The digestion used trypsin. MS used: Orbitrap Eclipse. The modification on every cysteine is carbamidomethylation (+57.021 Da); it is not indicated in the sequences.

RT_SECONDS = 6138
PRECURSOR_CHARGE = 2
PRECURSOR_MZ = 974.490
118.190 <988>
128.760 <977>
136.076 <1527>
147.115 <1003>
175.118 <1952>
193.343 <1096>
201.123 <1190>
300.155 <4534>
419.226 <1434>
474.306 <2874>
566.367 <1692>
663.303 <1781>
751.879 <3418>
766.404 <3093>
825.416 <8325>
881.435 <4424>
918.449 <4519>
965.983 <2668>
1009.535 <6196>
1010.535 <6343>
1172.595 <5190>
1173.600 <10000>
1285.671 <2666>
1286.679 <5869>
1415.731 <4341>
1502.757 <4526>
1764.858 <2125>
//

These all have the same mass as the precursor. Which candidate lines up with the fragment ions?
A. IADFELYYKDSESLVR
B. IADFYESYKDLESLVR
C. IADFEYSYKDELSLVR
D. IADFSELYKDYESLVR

The answer is D.

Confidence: secure
Fragment annotation:
Y immonium: 136.076
y1: 175.118
b3: 300.155
y4: 474.306
b6: 663.303
y6: 766.404
y7: 881.435
precursor-NH3 2+: 965.983
y8: 1009.535
y8 13C: 1010.535
y9: 1172.595
y10: 1285.671